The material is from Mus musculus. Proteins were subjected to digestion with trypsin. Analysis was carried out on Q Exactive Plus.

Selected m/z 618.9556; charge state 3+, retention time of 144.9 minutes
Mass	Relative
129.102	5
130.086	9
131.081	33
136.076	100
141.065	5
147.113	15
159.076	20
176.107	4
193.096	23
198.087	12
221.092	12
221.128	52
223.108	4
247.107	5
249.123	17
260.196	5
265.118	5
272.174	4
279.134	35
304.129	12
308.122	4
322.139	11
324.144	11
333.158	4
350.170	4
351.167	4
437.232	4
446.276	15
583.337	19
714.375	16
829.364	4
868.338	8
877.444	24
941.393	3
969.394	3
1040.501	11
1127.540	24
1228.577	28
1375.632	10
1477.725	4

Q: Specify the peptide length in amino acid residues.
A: It has 15 residues.

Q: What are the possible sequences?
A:
* ASGYTFTSYWMQWVK (prob. 0.99)

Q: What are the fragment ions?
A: 147.113 [y(1)+ +K], 877.444 [y(6)+], 1040.501 [y(7)+ +Y], 1127.540 [y(8)+ +S], 1228.577 [y(9)+ +T], 1375.632 [y(10)+ +F], 159.076 [b(2)+ +AS], 129.102 [y(1)-H2O+], 130.086 [y(1)-NH3+], 141.065 [b(2)-H2O+], 198.087 [b(3)-H2O+], 131.081 [a(2)+], 193.096 [internal GY-CO], 221.092 [internal GY], 221.128 [internal TF-CO], 247.107 [internal YT-H2O], 249.123 [internal TF], 265.118 [internal YT], 304.129 [internal GYT-H2O], 308.122 [internal SGY], 322.139 [internal GYT], 350.170 [internal TFT], 136.076 [Imm-Y]

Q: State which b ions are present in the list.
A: b2.

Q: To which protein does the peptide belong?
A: V303-D-J-C mu protein (V303-D-J-C mu, Q924P9), residues 24 to 38 (other genes whose proteins hold it: 10).